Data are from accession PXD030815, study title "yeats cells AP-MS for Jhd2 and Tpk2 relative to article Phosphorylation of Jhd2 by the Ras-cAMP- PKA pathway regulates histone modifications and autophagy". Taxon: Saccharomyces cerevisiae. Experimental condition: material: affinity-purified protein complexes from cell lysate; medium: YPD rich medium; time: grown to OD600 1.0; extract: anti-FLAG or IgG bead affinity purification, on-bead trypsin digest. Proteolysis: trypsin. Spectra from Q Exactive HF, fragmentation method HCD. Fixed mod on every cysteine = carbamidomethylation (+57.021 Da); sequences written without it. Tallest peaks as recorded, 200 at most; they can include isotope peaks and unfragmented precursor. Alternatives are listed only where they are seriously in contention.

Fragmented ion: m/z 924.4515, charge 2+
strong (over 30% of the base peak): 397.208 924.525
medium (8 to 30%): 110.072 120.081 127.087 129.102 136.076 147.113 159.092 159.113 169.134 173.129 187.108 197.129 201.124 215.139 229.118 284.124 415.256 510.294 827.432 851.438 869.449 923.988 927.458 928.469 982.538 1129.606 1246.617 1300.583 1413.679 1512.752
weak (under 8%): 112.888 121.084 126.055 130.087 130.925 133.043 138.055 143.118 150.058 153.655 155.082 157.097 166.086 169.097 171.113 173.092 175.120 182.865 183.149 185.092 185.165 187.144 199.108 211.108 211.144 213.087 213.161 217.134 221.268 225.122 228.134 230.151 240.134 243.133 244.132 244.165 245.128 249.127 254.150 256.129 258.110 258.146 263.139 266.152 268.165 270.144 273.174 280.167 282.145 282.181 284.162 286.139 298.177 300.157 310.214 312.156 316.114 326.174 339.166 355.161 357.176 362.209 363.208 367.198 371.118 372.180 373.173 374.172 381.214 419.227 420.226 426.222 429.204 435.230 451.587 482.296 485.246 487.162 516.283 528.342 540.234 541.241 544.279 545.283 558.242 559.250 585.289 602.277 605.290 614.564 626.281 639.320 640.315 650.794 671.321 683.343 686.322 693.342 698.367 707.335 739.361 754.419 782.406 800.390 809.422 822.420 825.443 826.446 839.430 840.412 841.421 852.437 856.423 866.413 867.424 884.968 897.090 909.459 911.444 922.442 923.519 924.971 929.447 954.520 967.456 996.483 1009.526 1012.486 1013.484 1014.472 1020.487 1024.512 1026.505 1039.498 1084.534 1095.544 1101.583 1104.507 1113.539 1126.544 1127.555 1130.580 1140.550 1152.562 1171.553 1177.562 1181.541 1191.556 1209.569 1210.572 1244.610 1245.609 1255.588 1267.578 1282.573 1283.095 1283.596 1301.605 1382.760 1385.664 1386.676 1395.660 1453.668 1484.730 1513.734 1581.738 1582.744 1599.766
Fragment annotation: [(150.058, "y1"), (249.127, "y2"), (435.230, "y4"), (1177.562, "y10"), (243.133, "b2"), (372.180, "b3"), (558.242, "b5"), (671.321, "b6"), (827.432, "b7"), (1039.498, "b9"), (1140.550, "b10"), (1300.583, "b11"), (650.794, "b11 2+"), (1413.679, "b12"), (707.335, "b12 2+"), (1512.752, "b13"), (1599.766, "b14"), (800.390, "b14 2+"), (225.122, "b2-H2O"), (540.234, "b5-H2O"), (809.422, "b7-H2O"), (1282.573, "b11-H2O"), (1395.660, "b12-H2O"), (1581.738, "b14-H2O"), (215.139, "a2"), (1385.664, "a12"), (133.043, "imm C(cam)"), (541.241, "b5-H2O iso1"), (559.250, "b5 iso1"), (1386.676, "a12 iso1"), (1582.744, "b14-H2O iso1")]
Proposed peptide: ELEDAIRPDTCLVSVM (confidence 99%)
Modified residues: only the fixed ones
Formula: C77H130N20O28S2
Calculated monoisotopic mass: 1846.8805 Da
Intensity explained: 14%
Backbone bonds with an ion: 12 of 15
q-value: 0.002
From protein: Cysteine desulfurase, mitochondrial (NFS1, P25374)
Residues: 229-244
Termini: one end was not made by the enzyme
Residues the ladder does not order: E1-L2, D4-A5, P8-D9